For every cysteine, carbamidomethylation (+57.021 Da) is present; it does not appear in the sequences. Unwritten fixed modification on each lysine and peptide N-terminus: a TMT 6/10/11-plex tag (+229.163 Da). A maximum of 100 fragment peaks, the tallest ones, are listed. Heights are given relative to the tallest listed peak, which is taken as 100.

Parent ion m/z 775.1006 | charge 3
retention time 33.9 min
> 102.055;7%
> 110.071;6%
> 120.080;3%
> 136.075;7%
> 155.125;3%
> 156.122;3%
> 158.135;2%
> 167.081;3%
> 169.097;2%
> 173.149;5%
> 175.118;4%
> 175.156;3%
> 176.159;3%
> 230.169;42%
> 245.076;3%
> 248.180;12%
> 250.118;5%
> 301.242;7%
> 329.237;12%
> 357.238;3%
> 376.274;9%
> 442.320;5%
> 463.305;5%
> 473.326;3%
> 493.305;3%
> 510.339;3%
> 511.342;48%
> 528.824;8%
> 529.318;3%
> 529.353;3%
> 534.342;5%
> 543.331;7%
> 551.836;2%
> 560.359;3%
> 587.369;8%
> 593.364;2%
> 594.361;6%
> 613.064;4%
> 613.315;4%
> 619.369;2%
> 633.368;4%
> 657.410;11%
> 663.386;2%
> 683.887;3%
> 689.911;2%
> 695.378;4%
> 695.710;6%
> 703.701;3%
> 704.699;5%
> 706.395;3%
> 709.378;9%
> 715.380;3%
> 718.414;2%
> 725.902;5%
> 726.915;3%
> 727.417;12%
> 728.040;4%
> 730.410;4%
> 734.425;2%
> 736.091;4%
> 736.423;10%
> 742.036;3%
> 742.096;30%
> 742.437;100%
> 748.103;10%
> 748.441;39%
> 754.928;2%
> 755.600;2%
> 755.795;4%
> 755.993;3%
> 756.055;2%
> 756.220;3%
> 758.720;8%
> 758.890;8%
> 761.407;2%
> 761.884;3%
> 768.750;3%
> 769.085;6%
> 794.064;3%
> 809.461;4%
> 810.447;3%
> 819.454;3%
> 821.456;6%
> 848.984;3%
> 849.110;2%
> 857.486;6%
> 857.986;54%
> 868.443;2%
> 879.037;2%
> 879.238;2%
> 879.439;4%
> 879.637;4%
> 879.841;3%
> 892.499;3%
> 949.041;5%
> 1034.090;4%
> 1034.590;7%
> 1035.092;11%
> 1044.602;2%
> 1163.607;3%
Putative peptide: VLS(ph)PPKGGEVSAEASK
Confidence: high, 99%
Modified residues: phosphorylation on S3 | Elemental formula: C91[13C]12H175N21[15N]3O33P | Share of listed intensity explained: 44% | Cleavages seen: 11 of 15 | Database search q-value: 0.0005 | Source protein: Ran-binding protein 3 (ranbp3b, Q6PCR4) | Taxon: Danio rerio | Observed mass: 2322.280 Da
Explained peaks: y1 (376.274); y2 (463.305); y3 (534.342); y4 (663.386); y5 (734.425); y6 (821.456); y10 (1163.607); y12^2+ (809.461); y13^2+ (857.986); b1 (329.237); b2 (442.320); y13-H2O^2+ (848.984); y14-H3PO4^2+ (892.499); y15-H3PO4^2+ (949.041); b3-H3PO4 (511.342); a1 (301.242); prec-H3PO4^3+ (742.437); imm E (102.055); intact tag (230.169)

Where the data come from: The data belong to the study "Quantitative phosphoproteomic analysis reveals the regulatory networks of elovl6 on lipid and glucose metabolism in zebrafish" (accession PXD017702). Taxonomy: Danio rerio. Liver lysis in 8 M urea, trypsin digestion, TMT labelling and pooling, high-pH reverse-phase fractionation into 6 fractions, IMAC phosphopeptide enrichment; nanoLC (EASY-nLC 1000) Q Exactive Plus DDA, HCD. Recorded for this sample: material: liver; extract: IMAC phosphopeptide enrichment; tmt mix: wild type and elovl6 knockout livers. The proteins underwent trypsin digestion. Tandem mass spectra were obtained on Q Exactive Plus by means of HCD fragmentation.